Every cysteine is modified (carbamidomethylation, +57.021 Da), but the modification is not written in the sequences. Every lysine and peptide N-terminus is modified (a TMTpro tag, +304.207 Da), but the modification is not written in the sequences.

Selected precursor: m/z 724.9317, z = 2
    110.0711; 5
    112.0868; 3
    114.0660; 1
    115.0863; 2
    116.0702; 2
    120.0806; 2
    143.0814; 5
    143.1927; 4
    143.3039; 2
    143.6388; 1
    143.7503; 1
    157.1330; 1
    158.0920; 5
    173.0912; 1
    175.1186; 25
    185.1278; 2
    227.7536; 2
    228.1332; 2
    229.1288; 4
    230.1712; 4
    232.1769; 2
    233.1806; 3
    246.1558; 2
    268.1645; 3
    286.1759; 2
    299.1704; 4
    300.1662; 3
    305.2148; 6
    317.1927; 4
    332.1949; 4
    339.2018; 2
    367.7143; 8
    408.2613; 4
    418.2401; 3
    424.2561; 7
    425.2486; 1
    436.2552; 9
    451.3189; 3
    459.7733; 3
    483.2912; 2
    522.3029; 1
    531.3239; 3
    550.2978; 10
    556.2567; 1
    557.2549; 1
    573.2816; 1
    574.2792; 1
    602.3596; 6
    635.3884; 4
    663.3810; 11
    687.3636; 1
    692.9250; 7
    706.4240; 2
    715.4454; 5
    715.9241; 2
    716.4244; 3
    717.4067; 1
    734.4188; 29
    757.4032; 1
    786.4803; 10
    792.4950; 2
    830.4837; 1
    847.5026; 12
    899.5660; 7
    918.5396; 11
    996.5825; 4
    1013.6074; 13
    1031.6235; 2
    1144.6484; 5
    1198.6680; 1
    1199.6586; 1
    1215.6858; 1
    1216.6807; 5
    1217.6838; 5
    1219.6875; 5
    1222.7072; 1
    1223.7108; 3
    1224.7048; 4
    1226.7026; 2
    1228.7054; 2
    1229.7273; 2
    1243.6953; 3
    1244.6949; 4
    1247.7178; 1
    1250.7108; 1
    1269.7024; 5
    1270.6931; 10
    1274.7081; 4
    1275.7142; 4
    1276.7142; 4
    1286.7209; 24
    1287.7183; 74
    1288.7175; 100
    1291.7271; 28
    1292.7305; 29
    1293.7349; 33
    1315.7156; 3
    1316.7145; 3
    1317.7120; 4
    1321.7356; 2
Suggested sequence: MNLAIALTAAR
Estimated confidence: 0.99
Mods: only the fixed ones; Elemental formula: C57[13C]7H114N16[15N]2O17S; Precursor error: -1.2 ppm; Matched intensity: 31%; Cleavages seen: 10 of 10; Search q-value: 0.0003; Protein: Glycerol-3-phosphate dehydrogenase, mitochondrial (GPD2, P43304); Protein positions: 228-238; Order not fixed by the main ion series: none
Fragment assignments: 734.4188 b4, 175.1186 y1, 1013.6074 y10, 847.5026 b5, 918.5396 b6, 663.3810 b3, 550.2978 b2, 786.4803 y8, 436.2552 b1, 899.5660 y9, 602.3596 y6, 305.2148 tag ion, 715.4454 y7, 158.0920 y1-NH3, 408.2613 a1, 229.1288 y2-NH3, 299.1704 internal NLA, 635.3884 a3, 317.1927 y3, 996.5825 y10-NH3, 418.2401 y4, 112.0868 imm R-NH3, 300.1662 y3-NH3, 268.1645 internal ALT-H2O, 716.4244 precursor-NH3++, 531.3239 y5, 1031.6235 b7, 246.1558 y2, 286.1759 internal ALT, 706.4240 a4, 715.9241 precursor-H2O++, 522.3029 a2

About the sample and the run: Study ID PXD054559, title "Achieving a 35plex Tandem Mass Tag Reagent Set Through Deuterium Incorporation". The sample derives from Homo sapiens. Digested with trypsin. MS/MS fragmentation: HCD.